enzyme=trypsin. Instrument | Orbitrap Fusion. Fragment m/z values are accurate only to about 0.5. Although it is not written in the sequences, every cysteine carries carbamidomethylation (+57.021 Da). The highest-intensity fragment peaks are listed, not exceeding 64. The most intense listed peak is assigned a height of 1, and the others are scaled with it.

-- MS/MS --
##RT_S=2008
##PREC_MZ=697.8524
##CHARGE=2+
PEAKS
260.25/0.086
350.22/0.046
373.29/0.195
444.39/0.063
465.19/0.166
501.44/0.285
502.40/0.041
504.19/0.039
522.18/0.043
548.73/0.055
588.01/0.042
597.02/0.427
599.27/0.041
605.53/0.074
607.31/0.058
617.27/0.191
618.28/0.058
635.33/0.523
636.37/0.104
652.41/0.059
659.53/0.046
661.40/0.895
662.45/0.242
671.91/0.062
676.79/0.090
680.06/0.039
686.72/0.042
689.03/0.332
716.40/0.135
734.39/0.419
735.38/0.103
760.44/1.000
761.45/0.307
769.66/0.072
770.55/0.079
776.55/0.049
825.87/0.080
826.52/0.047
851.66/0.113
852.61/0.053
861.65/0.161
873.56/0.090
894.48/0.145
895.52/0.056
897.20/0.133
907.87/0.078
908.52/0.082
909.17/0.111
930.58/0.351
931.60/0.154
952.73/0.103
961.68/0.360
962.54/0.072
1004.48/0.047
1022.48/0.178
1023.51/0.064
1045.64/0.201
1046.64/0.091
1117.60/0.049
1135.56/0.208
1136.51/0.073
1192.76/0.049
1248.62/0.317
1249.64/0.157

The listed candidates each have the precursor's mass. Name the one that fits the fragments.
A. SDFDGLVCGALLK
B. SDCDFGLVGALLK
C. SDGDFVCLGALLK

Candidate A. For the b and y ions, the match counts are 20 for A, 11 for B and 12 for C.

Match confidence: 0.99
Fragment assignments:
* 260.25 = y2
* 373.29 = y3
* 444.39 = y4
* 501.44 = y5
* 661.40 = y6
* 760.44 = y7
* 873.56 = y8
* 930.58 = y9
* 1045.64 = y10
* 1192.76 = y11
* 597.02 = y11++
* 350.22 = b3
* 465.19 = b4
* 522.18 = b5
* 635.33 = b6
* 734.39 = b7
* 894.48 = b8
* 1022.48 = b10
* 1135.56 = b11
* 1248.62 = b12
* 504.19 = b5-H2O
* 617.27 = b6-H2O
* 716.40 = b7-H2O
* 1004.48 = b10-H2O
* 1117.60 = b11-H2O
* 607.31 = a6
* 689.03 = parent-H2O++
* 502.40 = y5 M+1
* 618.28 = b6-H2O M+1
* 636.37 = b6 M+1
* 662.45 = y6 M+1
* 735.38 = b7 M+1
* 761.45 = y7 M+1
* 895.52 = b8 M+1
* 931.60 = y9 M+1
* 1023.51 = b10 M+1
* 1046.64 = y10 M+1
* 1136.51 = b11 M+1
* 1249.64 = b12 M+1